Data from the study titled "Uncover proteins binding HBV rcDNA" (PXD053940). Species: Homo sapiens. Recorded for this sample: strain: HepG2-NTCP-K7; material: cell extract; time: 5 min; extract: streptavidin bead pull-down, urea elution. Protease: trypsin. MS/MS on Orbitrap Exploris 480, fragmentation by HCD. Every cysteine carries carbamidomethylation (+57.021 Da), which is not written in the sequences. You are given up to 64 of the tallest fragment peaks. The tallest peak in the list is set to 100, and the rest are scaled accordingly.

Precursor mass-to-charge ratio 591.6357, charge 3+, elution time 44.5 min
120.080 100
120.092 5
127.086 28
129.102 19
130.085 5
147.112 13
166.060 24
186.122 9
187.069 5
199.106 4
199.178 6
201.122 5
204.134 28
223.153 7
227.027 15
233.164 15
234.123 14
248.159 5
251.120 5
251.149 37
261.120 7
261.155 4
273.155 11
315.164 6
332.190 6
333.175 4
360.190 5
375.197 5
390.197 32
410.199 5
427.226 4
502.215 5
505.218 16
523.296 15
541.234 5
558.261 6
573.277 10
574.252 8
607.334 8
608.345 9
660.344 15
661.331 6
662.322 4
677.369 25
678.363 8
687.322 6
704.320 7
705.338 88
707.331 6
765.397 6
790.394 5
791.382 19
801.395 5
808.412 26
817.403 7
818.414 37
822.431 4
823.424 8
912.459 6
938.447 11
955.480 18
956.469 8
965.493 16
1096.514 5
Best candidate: IHPTGK(carb)MFILSDGEGK
Assignment confidence: 0.90
Molecular formula: C78H125N21O24S; Mass error: -4.2 ppm; Explained intensity: 67%; Precursor neutral mass: 1771.885 Da; Residues the ladder does not order: I1-H2, P3-K6, L10-S11
Assigned peaks:
120.080 100 immonium F
120.092 5 unassigned
127.086 28 unassigned
129.102 19 y1-H2O
130.085 5 y1-NH3
147.112 13 y1
166.060 24 unassigned
186.122 9 y2-H2O
187.069 5 internal-GE
199.106 4 internal-PT
199.178 6 unassigned
201.122 5 internal-LS
204.134 28 y2
223.153 7 a2
227.027 15 unassigned
233.164 15 unassigned
234.123 14 unassigned
248.159 5 unassigned
251.120 5 unassigned
251.149 37 b2
261.120 7 unassigned
261.155 4 unassigned
273.155 11 unassigned
315.164 6 y3-H2O
332.190 6 unassigned
333.175 4 y3
360.190 5 unassigned
375.197 5 unassigned
390.197 32 y4
410.199 5 unassigned
427.226 4 internal-PTGK(carb)
502.215 5 unassigned
505.218 16 y5
523.296 15 unassigned
541.234 5 unassigned
558.261 6 unassigned
573.277 10 unassigned
574.252 8 y6-H2O
607.334 8 unassigned
608.345 9 unassigned
660.344 15 b6-NH3
661.331 6 unassigned
662.322 4 unassigned
677.369 25 b6
678.363 8 unassigned
687.322 6 y7-H2O
704.320 7 unassigned
705.338 88 y7
707.331 6 unassigned
765.397 6 unassigned
790.394 5 b7-H2O
791.382 19 b7-NH3
801.395 5 y8-NH3
808.412 26 b7
817.403 7 unassigned
818.414 37 y8
822.431 4 unassigned
823.424 8 unassigned
912.459 6 unassigned
938.447 11 b8-NH3
955.480 18 b8
956.469 8 unassigned
965.493 16 y9
1096.514 5 y10